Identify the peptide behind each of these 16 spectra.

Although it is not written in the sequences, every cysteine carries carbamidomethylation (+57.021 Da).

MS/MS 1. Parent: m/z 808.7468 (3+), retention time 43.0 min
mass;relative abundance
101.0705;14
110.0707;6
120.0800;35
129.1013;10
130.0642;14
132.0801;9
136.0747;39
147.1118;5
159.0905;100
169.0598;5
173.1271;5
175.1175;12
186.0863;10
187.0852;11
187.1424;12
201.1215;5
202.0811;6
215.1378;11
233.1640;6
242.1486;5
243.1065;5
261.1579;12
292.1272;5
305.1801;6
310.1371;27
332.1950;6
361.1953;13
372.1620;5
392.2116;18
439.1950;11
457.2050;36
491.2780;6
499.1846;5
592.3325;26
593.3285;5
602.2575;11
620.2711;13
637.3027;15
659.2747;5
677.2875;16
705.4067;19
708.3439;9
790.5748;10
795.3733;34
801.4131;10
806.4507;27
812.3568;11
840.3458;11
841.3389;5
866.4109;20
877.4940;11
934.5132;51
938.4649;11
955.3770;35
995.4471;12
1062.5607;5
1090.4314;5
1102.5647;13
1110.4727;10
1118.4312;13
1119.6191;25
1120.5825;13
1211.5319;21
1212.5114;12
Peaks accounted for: 175.1175 = y1 | 361.1953 = y2 | 637.3027 = y4 | 708.3439 = y5 | 795.3733 = y6 | 866.4109 = y7 | 995.4471 = y8 | 1110.4727 = y9 | 1211.5319 = y10 | 261.1579 = b2 | 332.1950 = b3 | 620.2711 = y4-NH3 | 233.1640 = a2 | 101.0705 = immonium Q | 120.0800 = immonium F | 159.0905 = immonium W
Peptide matches: {"LFAALQQQVTITDEASAFEWR": 0.99}
Calculated monoisotopic mass: 2423.2121 Da

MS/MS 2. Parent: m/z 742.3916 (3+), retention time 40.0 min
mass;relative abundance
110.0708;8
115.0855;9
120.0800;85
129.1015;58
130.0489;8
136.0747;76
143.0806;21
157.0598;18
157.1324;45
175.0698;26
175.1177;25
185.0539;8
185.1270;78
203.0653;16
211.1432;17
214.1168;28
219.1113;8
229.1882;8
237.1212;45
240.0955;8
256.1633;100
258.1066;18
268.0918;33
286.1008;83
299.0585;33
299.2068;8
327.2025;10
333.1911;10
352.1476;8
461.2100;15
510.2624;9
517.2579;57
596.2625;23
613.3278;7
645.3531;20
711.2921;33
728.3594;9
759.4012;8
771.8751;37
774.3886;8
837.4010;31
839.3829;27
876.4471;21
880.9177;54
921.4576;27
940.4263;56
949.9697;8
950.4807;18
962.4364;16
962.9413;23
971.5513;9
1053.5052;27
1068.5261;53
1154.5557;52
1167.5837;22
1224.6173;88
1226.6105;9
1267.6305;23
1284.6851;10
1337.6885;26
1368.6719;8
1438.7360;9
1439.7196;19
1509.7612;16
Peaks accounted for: 517.2579 = y5 | 645.3531 = y6 | 774.3886 = y7 | 921.4576 = y8 | 1068.5261 = y9 | 1167.5837 = y10 | 1224.6173 = y11 | 1337.6885 = y12 | 1438.7360 = y13 | 1509.7612 = y14 | 876.4471 = y18++ | 949.9697 = y19++ | 185.1270 = b2 | 256.1633 = b3 | 327.2025 = b4 | 129.1015 = y1-H2O | 157.1324 = a2 | 299.2068 = a4 | 214.1168 = internal AAA | 120.0800 = immonium F
Peptide matches: {"IAAAFGGGAATIGVFFEKPGTDK": 0.99}
Calculated monoisotopic mass: 2224.1528 Da

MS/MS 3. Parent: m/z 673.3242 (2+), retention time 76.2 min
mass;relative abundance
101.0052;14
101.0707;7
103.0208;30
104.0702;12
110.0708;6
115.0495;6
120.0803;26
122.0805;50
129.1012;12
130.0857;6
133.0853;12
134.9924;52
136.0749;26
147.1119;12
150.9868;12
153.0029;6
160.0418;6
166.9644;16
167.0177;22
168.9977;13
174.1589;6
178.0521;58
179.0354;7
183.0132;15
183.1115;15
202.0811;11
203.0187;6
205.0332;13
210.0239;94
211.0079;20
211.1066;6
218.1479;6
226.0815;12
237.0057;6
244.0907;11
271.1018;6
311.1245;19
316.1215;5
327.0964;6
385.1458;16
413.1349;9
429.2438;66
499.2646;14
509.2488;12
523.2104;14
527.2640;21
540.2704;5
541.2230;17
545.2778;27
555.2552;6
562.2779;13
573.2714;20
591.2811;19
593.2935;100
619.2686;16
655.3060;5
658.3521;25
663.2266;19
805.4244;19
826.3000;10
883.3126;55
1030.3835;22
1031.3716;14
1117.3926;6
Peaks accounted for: 147.1119 = y1 | 218.1479 = y2 | 429.2438 = y4 | 658.3521 = y6 | 805.4244 = y7 | 211.1066 = b2 | 541.2230 = b5 | 129.1012 = y1-H2O | 130.0857 = y1-NH3 | 540.2704 = y5-NH3 | 523.2104 = b5-H2O | 183.1115 = a2 | 101.0707 = immonium Q | 120.0803 = immonium F
Peptide matches: {"(-17.03)-QVENSFTQPNAK": 0.99}
Calculated monoisotopic mass: 1344.6310 Da

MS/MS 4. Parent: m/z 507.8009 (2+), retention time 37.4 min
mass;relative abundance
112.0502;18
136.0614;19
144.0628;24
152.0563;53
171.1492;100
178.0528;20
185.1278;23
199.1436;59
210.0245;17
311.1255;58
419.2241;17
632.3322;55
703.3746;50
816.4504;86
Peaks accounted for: 419.2241 = y4 | 632.3322 = y7 | 703.3746 = y8 | 816.4504 = y9 | 199.1436 = b2 | 171.1492 = a2 | 185.1278 = internal IA
Peptide matches: {"VVIAGGVSANK": 0.90}
Calculated monoisotopic mass: 1013.5869 Da

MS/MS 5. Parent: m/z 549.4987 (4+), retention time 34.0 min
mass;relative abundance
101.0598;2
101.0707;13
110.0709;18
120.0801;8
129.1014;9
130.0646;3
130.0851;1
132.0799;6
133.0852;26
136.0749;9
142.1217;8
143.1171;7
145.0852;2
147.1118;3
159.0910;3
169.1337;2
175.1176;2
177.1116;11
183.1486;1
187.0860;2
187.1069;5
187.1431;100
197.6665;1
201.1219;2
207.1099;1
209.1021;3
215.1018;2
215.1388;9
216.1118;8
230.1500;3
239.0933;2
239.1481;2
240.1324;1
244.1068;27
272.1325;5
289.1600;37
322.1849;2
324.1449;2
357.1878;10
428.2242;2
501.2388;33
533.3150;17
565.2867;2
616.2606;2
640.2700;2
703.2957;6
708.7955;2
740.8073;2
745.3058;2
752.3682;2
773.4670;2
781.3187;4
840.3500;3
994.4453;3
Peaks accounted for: 175.1176 = y1 | 289.1600 = y2 | 145.0852 = y2++ | 501.2388 = y4 | 616.2606 = y5 | 703.2957 = y6 | 840.3500 = y7 | 708.7955 = y11++ | 215.1388 = b2 | 272.1325 = y2-NH3 | 187.1431 = a2 | 209.1021 = internal AH | 216.1118 = internal GW-CO | 244.1068 = internal GW | 322.1849 = internal IAH | 324.1449 = internal HW | 357.1878 = internal IGW | 428.2242 = internal GWIA | 110.0709 = immonium H | 159.0910 = immonium W
Peptide matches: {"TIGWIAHWNEM(+15.99)HSDPDNR": 0.90}
Calculated monoisotopic mass: 2193.9650 Da

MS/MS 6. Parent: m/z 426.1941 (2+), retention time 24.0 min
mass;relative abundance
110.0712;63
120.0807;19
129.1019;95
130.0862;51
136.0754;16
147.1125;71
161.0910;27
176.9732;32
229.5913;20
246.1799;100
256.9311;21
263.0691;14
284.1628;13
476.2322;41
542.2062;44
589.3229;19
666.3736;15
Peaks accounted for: 147.1125 = y1 | 246.1799 = y2 | 476.2322 = y4 | 589.3229 = y5 | 263.0691 = b2 | 129.1019 = y1-H2O | 130.0862 = y1-NH3 | 542.2062 = b5-CH4SO
Peptide matches: {"M(+15.99)DLDDVK": 0.99}
Calculated monoisotopic mass: 850.3742 Da

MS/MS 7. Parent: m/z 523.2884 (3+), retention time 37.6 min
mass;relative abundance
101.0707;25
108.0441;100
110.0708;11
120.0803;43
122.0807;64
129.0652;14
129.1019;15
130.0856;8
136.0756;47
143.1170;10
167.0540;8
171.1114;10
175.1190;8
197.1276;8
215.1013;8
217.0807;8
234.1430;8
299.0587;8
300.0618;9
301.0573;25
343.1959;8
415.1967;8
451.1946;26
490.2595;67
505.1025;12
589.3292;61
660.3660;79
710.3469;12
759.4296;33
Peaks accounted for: 234.1430 = y2 | 490.2595 = y5 | 589.3292 = y6 | 660.3660 = y7 | 759.4296 = y8 | 710.3469 = b6 | 129.1019 = y1-H2O | 130.0856 = y1-NH3 | 451.1946 = b4-H2O | 129.0652 = internal GA | 143.1170 = internal VA-CO | 171.1114 = internal VA | 343.1959 = internal TIQ | 101.0707 = immonium Q | 120.0803 = immonium F | 136.0756 = immonium Y
Peptide matches: {"YGFTIQVVAVGAQSK": 0.90}
Calculated monoisotopic mass: 1566.8406 Da

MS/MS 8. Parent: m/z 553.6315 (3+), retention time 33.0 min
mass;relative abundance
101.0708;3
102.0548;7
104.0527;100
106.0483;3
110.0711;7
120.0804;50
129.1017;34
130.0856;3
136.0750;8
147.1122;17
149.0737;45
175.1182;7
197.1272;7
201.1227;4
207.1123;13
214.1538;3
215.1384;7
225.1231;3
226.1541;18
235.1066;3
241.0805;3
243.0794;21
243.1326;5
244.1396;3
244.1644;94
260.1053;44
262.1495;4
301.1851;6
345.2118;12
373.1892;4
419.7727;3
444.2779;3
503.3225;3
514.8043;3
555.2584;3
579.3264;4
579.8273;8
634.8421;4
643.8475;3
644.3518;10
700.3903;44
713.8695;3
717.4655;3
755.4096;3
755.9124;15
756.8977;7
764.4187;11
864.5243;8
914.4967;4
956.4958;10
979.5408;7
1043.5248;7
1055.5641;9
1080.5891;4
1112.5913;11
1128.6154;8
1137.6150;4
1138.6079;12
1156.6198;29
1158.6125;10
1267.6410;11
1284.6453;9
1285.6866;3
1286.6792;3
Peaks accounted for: 147.1122 = y1 | 244.1644 = y2 | 345.2118 = y3 | 444.2779 = y4 | 514.8043 = y9++ | 579.3264 = y10++ | 1286.6792 = y11 | 643.8475 = y11++ | 700.3903 = y12++ | 764.4187 = y13++ | 260.1053 = b2 | 373.1892 = b3 | 129.1017 = y1-H2O | 130.0856 = y1-NH3 | 226.1541 = y2-H2O | 634.8421 = y11-H2O++ | 755.4096 = y13-H2O++ | 755.9124 = y13-NH3++ | 243.0794 = b2-NH3 | 201.1227 = internal SL | 215.1384 = internal LE-CO | 225.1231 = internal LE-H2O | 243.1326 = internal LE | 101.0708 = immonium Q | 102.0548 = immonium E | 104.0527 = immonium M
Peptide matches: {"MQLEESLRVEVTPK": 0.99}
Calculated monoisotopic mass: 1657.8709 Da

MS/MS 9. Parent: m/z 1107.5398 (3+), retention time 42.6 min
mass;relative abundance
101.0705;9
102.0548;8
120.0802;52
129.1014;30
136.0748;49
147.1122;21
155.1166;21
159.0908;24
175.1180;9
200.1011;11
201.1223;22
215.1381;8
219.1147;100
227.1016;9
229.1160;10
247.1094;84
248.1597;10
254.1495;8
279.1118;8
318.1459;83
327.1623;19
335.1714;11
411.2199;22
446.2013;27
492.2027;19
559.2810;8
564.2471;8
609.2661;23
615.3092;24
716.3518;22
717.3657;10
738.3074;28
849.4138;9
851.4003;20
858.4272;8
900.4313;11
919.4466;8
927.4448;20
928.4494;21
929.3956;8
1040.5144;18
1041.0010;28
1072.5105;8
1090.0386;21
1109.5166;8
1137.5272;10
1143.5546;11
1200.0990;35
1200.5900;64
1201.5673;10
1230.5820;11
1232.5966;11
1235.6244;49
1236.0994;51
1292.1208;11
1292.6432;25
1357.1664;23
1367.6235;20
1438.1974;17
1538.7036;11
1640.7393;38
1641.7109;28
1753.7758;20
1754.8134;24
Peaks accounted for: 147.1122 = y1 | 248.1597 = y2 | 411.2199 = y3 | 615.3092 = y5 | 716.3518 = y6 | 1072.5105 = y9 | 1143.5546 = y10 | 1230.5820 = y11 | 1367.6235 = y12 | 1640.7393 = y15 | 1040.5144 = y20++ | 1090.0386 = y21++ | 1200.0990 = y23++ | 1235.6244 = y24++ | 1438.1974 = y27++ | 247.1094 = b2 | 318.1459 = b3 | 446.2013 = b4 | 609.2661 = b5 | 738.3074 = b6 | 851.4003 = b7 | 129.1014 = y1-H2O | 254.1495 = b3-CH4SO | 858.4272 = b8-CH4SO | 219.1147 = a2 | 200.1011 = internal AQ | 215.1381 = internal IT | 492.2027 = internal AQYE | 101.0705 = immonium Q | 102.0548 = immonium E | 120.0802 = immonium F | 136.0748 = immonium Y
Peptide matches: {"M(+15.99)VAQYEIAGYVGGLVLGTDHSAENITGFYTK": 0.99}
Calculated monoisotopic mass: 3319.6071 Da

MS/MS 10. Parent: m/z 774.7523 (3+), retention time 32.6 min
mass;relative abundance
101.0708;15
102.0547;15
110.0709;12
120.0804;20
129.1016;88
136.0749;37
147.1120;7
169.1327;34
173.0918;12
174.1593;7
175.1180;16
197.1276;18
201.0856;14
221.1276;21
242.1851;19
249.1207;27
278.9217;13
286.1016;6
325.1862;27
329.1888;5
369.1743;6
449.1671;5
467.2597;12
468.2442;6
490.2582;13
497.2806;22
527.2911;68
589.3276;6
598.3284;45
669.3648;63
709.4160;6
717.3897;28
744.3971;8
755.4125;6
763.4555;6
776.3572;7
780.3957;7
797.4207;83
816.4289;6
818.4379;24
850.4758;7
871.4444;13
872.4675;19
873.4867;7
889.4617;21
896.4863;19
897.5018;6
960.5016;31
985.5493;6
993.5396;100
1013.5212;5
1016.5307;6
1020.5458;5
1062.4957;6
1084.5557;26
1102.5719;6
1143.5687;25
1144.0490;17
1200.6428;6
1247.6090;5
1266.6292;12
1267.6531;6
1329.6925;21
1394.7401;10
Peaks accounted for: 175.1180 = y1 | 329.1888 = y3 | 527.2911 = y5 | 598.3284 = y6 | 669.3648 = y7 | 797.4207 = y8 | 896.4863 = y9 | 993.5396 = y10 | 497.2806 = y10++ | 1266.6292 = y13 | 242.1851 = b2 | 709.4160 = b7 | 872.4675 = b8 | 985.5493 = b9 | 1200.6428 = b12 | 1329.6925 = b13 | 780.3957 = y8-NH3 | 818.4379 = b16-H2O++ | 889.4617 = b18-H2O++ | 169.1327 = internal PV-CO | 197.1276 = internal PV | 325.1862 = internal PVQ | 369.1743 = internal PVGD | 467.2597 = internal PVQAA | 468.2442 = internal PVGDV | 101.0708 = immonium Q | 102.0547 = immonium E | 136.0749 = immonium Y
Peptide matches: {"IKPVGDVYLAGSEPVQAAPTGPR": 0.99}
Calculated monoisotopic mass: 2321.2379 Da

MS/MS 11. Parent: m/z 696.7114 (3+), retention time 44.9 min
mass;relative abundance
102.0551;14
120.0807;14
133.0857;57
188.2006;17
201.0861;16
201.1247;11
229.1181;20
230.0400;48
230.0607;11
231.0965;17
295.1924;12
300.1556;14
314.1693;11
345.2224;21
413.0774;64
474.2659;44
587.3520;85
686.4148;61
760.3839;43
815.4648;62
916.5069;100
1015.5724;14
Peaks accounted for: 345.2224 = y3 | 474.2659 = y4 | 587.3520 = y5 | 686.4148 = y6 | 815.4648 = y7 | 916.5069 = y8 | 1015.5724 = y9 | 229.1181 = b2 | 300.1556 = b3 | 760.3839 = b7 | 201.1247 = a2 | 201.0861 = internal EA | 231.0965 = internal TE | 314.1693 = internal IEA | 102.0551 = immonium E | 120.0807 = immonium F
Peptide matches: {"LDAFIEAIAEVTEVIEVAR": 0.99}
Calculated monoisotopic mass: 2087.1150 Da

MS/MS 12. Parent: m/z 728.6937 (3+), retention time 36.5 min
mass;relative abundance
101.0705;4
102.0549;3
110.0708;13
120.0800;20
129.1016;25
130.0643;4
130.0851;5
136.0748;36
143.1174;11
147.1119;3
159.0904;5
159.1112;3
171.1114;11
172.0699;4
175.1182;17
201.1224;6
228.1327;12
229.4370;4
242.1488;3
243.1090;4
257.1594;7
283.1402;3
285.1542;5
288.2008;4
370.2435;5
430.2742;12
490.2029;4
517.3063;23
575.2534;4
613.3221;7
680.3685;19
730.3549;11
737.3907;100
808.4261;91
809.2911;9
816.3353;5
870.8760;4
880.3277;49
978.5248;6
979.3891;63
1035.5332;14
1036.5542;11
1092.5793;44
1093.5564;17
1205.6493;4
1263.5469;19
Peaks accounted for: 175.1182 = y1 | 288.2008 = y2 | 430.2742 = y4 | 517.3063 = y5 | 680.3685 = y6 | 737.3907 = y7 | 808.4261 = y8 | 978.5248 = y10 | 1092.5793 = y12 | 1205.6493 = y13 | 809.2911 = b6 | 880.3277 = b7 | 979.3891 = b8 | 490.2029 = b8++ | 575.2534 = b10++ | 1263.5469 = b12 | 816.3353 = b7-CH4SO | 143.1174 = internal VA-CO | 171.1114 = internal VA | 172.0699 = internal GGG | 228.1327 = internal IGG | 242.1488 = internal GIA | 285.1542 = internal IGGG | 110.0708 = immonium H | 136.0748 = immonium Y
Peptide matches: {"M(+15.99)M(+15.99)HYDVAVIGGGIAGYSAALR": 0.99}
Calculated monoisotopic mass: 2183.0503 Da

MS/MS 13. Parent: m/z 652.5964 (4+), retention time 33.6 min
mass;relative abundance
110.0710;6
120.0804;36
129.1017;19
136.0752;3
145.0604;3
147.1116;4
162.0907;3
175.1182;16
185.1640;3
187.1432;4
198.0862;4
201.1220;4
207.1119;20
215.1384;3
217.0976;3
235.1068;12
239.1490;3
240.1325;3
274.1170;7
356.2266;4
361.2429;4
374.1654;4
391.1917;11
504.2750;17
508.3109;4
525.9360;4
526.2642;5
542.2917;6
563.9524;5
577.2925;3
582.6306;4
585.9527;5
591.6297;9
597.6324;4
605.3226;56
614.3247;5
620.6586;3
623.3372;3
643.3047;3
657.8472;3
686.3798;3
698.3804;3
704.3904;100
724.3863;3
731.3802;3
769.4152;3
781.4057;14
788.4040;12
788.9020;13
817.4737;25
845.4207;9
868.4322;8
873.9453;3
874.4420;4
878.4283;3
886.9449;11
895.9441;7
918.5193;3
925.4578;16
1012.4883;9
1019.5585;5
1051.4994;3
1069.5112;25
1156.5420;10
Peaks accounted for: 175.1182 = y1 | 391.1917 = y3 | 504.2750 = y4 | 605.3226 = y5 | 704.3904 = y6 | 817.4737 = y7 | 918.5193 = y8 | 356.2266 = b3 | 542.2917 = b5 | 698.3804 = b7 | 769.4152 = b8 | 1019.5585 = b10 | 614.3247 = b12++ | 657.8472 = b13++ | 731.3802 = b14++ | 788.4040 = b15++ | 525.9360 = b15+++ | 845.4207 = b16++ | 563.9524 = b16+++ | 895.9441 = b17++ | 597.6324 = b17+++ | 374.1654 = y3-NH3 | 686.3798 = y6-H2O | 239.1490 = b2-H2O | 240.1325 = b2-NH3 | 120.0804 = b2-H2O++ | 886.9449 = b17-H2O++ | 187.1432 = internal TI-CO | 201.1220 = internal VT | 207.1119 = internal SF-CO | 215.1384 = internal TI | 217.0976 = internal SF-H2O | 235.1068 = internal SF | 110.0710 = immonium H | 788.9020 = b15++ isotope
Peptide matches: {"KQVADGVAHIHASFNNTIVTITDR": 0.99}
Calculated monoisotopic mass: 2606.3565 Da

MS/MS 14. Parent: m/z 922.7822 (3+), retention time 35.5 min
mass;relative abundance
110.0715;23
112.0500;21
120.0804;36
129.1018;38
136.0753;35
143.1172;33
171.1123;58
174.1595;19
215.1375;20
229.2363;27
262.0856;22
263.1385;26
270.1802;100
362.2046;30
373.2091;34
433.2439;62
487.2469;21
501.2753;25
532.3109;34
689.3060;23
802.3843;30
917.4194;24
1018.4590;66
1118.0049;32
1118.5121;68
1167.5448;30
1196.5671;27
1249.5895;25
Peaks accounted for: 373.2091 = y3 | 487.2469 = y4 | 689.3060 = y6 | 917.4194 = y8 | 1118.0049 = y19++ | 1167.5448 = y20++ | 171.1123 = b2 | 270.1802 = b3 | 433.2439 = b4 | 532.3109 = b5 | 129.1018 = y1-H2O | 143.1172 = a2 | 263.1385 = internal VY | 362.2046 = internal VVY | 120.0804 = immonium F | 136.0753 = immonium Y | 1118.5121 = y19++ isotope
Peptide matches: {"AVVYVVTGENFNRWDVEVSDNPEK": 0.90}
Calculated monoisotopic mass: 2765.3297 Da

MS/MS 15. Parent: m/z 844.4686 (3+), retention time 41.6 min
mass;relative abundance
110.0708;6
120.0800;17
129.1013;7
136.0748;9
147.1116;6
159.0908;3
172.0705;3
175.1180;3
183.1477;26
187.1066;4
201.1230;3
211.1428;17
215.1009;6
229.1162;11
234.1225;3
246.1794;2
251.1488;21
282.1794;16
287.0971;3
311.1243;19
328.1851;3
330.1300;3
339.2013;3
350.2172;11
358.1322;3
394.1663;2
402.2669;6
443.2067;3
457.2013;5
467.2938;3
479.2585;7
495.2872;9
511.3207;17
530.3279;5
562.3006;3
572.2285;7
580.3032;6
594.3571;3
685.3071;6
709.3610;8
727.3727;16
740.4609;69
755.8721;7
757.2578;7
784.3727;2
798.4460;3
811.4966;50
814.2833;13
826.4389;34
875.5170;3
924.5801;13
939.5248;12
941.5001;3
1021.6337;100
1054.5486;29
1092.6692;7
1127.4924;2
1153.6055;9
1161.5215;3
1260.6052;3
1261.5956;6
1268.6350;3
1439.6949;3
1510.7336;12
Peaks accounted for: 147.1116 = y1 | 246.1794 = y2 | 402.2669 = y4 | 530.3279 = y5 | 740.4609 = y7 | 811.4966 = y8 | 924.5801 = y9 | 1021.6337 = y10 | 511.3207 = y10++ | 1092.6692 = y11 | 251.1488 = b2 | 350.2172 = b3 | 479.2585 = b4 | 580.3032 = b5 | 727.3727 = b6 | 826.4389 = b7 | 939.5248 = b8 | 1054.5486 = b9 | 1153.6055 = b10 | 1268.6350 = b11 | 1439.6949 = b13 | 1510.7336 = b14 | 755.8721 = b14++ | 129.1013 = y1-H2O | 562.3006 = b5-H2O | 709.3610 = b6-H2O | 798.4460 = a7 | 172.0705 = internal GN | 183.1477 = internal PI-CO | 187.1066 = internal DV-CO | 201.1230 = internal VE-CO | 211.1428 = internal PI | 215.1009 = internal DV | 229.1162 = internal VE | 282.1794 = internal API | 287.0971 = internal DGN | 328.1851 = internal VLD | 339.2013 = internal PLQ | 358.1322 = internal DGNA | 443.2067 = internal LDVD | 495.2872 = internal PLQGV | 594.3571 = internal PLQGVV | 110.0708 = immonium H | 120.0800 = immonium F
Peptide matches: {"LHVETFVLDVDGNAPIAPLQGVVK": 0.99}
Calculated monoisotopic mass: 2530.3795 Da

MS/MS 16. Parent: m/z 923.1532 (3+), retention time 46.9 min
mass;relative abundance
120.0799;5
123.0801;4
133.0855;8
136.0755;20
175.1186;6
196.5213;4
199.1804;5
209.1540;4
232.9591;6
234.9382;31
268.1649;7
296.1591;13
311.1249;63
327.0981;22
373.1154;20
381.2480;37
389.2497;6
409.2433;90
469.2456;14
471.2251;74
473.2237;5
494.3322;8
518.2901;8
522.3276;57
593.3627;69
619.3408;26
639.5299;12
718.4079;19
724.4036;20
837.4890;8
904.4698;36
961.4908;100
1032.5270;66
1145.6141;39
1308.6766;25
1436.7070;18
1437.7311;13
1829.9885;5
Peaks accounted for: 175.1186 = y1 | 389.2497 = y3 | 518.2901 = y4 | 619.3408 = y5 | 718.4079 = y6 | 904.4698 = y8 | 961.4908 = y9 | 1032.5270 = y10 | 1145.6141 = y11 | 1308.6766 = y12 | 296.1591 = b3 | 409.2433 = b4 | 522.3276 = b5 | 593.3627 = b6 | 724.4036 = b7 | 837.4890 = b8 | 268.1649 = a3 | 381.2480 = a4 | 494.3322 = a5 | 120.0799 = immonium F | 136.0755 = immonium Y
Peptide matches: {"(-17.03)-QAIIIAMIFEFAGAYLAGGEVTETIR": 0.99}
Calculated monoisotopic mass: 2766.4302 Da

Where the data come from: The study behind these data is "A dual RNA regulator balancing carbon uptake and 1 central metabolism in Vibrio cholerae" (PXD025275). The specimen is from Vibrio cholerae O1 biovar El Tor str. N16961. Conditions of this sample: material: cell lysate immunoprecipitate; genotype: wild type with SPA-tagged vcdP over-expression plasmid; treatment: anti-FLAG pull-down; medium: LB; time: mid-log phase. The protease here was trypsin. Fragmentation: HCD; instrument: Q Exactive Plus.